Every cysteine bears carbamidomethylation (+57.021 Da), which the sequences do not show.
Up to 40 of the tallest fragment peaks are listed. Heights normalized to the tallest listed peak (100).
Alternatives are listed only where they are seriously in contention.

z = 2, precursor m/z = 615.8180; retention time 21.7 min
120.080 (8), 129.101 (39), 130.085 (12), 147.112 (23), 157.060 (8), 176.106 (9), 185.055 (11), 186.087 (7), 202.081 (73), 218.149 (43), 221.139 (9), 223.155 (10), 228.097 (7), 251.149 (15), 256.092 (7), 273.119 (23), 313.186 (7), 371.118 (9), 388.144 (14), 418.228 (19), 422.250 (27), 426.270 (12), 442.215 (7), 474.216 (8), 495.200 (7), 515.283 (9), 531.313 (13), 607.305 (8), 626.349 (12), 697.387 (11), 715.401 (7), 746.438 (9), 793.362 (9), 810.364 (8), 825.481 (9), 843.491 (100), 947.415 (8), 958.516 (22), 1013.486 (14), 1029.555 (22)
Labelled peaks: 129.101 = y1-H2O | 130.085 = y1-NH3 | 147.112 = y1 | 185.055 = b2-NH3 | 186.087 = int(NA) | 202.081 = b2 | 218.149 = y2 | 256.092 = b3-NH3 | 273.119 = b3 | 313.186 = int(PSK) | 371.118 = b4-NH3 | 388.144 = b4 | 418.228 = y4 | 422.250 = y8^2 | 426.270 = int(PSKI) | 515.283 = y10^2 | 531.313 = y5 | 607.305 = parent-NH3^2 | 626.349 = int(PSKIAE) | 746.438 = y7 | 825.481 = y8-H2O | 843.491 = y8 | 958.516 = y9 | 1013.486 = b10 | 1029.555 = y10
Ranked matches:
1. SNADPSKIAEAK [near certain]
Modifications: none
Monoisotopic mass: 1229.6252 Da
Error: -3.0 ppm
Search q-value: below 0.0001
Protein match: RagB/SusD domain protein (Fjoh_1212, A5FKM3)
Residues: 139-150
Observed mass: 1229.621 Da

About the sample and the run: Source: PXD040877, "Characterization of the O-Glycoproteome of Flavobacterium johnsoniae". Sample origin: Flavobacterium johnsoniae UW101. The sample: strain: UW101; extract: SDS-PAGE gel bands, trypsin digest. Peptides were produced with trypsin as the protease. Instrument of acquisition: Orbitrap Fusion Lumos.